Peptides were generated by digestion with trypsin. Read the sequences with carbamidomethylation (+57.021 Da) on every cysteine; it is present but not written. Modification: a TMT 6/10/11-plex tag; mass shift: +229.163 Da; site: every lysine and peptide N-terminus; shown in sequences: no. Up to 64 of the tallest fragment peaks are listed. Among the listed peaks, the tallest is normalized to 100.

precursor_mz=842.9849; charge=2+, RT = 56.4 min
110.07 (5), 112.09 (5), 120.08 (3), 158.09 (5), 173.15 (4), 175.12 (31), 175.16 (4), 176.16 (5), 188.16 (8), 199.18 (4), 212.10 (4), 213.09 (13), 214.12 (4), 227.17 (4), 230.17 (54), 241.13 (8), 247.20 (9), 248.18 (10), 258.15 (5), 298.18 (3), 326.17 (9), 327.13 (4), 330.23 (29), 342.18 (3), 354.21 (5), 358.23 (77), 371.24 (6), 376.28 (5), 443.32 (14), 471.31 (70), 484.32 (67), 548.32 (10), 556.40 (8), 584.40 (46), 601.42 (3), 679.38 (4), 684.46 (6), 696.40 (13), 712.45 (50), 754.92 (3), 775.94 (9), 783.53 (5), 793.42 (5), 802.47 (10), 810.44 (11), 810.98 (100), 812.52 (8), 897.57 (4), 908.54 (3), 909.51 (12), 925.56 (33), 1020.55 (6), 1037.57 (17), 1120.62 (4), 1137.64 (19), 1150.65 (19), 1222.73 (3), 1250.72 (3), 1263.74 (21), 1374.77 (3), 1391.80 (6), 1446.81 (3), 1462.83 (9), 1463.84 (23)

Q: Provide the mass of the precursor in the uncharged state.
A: Subtract 1.00728 from the m/z and multiply the result by 2: 1683.955 Da.

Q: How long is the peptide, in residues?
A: The peptide is 12 residues long.

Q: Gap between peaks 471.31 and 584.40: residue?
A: Taking the difference yields 113.09, in agreement with leucine or isoleucine (L/I), residue mass 113.08.

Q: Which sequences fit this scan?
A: QLIQVNPDILM(+15.99)R, almost certain, 99%

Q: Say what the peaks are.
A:
175.12 → y(1)
548.32 → y(4)
358.23 → b(1)
471.31 → b(2)
584.40 → b(3)
712.45 → b(4)
925.56 → b(6)
1137.64 → b(8)
1250.72 → b(9)
158.09 → y(1)-NH3
258.15 → y(2)-CH4SO
371.24 → y(3)-CH4SO
484.32 → y(4)-CH4SO
696.40 → y(6)-CH4SO
810.44 → y(7)-CH4SO
909.51 → y(8)-CH4SO
1037.57 → y(9)-CH4SO
1150.65 → y(10)-CH4SO
1263.74 → y(11)-CH4SO
908.54 → b(6)-NH3
1120.62 → b(8)-NH3
330.23 → a(1)
443.32 → a(2)
556.40 → a(3)
684.46 → a(4)
897.57 → a(6)
1222.73 → a(9)
810.98 → parent-CH4SO++
199.18 → internal LI-CO
212.10 → internal NP
213.09 → internal PD
214.12 → internal VN
227.17 → internal LI
326.17 → internal PDI
327.13 → internal NPD
342.18 → internal QVN
112.09 → R-NH3 immonium
230.17 → intact tag

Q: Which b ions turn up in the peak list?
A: b1, b2, b3, b4, b6, b8 and b9.

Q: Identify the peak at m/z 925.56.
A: The peak at m/z 925.56 comes from b(6), that is, the first 6 residues (QLIQVN), charge 1+.

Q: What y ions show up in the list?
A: y1 and y4.